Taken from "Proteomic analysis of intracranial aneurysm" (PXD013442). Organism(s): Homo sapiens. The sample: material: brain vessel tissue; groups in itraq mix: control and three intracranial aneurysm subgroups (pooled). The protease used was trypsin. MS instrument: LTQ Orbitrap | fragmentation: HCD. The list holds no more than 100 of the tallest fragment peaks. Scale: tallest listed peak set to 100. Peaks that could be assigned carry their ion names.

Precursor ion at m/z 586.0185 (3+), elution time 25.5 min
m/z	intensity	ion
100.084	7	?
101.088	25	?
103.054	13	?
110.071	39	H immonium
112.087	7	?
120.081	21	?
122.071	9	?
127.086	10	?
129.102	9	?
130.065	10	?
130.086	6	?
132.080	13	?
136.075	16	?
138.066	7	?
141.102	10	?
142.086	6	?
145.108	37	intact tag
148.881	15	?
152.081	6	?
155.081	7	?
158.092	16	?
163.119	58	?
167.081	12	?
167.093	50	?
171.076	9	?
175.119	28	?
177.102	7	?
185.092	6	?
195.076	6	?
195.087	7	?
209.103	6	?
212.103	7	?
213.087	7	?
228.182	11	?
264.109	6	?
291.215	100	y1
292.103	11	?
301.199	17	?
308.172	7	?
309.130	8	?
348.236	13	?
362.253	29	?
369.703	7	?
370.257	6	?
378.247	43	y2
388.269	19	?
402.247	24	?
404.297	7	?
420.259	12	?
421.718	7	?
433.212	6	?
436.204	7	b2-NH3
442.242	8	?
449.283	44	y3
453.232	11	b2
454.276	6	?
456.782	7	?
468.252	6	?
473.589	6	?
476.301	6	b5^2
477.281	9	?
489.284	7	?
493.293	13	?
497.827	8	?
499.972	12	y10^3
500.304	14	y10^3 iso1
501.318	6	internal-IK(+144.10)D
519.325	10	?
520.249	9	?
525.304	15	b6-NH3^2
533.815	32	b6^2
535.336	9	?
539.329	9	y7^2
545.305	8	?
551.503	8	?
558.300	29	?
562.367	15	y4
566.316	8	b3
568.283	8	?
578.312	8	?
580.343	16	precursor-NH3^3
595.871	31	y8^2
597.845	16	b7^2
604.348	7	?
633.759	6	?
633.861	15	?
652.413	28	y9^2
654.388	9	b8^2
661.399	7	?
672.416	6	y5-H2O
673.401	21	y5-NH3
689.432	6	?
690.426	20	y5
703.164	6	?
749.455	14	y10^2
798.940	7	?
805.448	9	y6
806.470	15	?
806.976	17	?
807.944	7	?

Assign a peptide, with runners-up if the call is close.
(+144.10)-NH(+57.02)IIK(+144.10)DQLASK(+144.10) (0.90)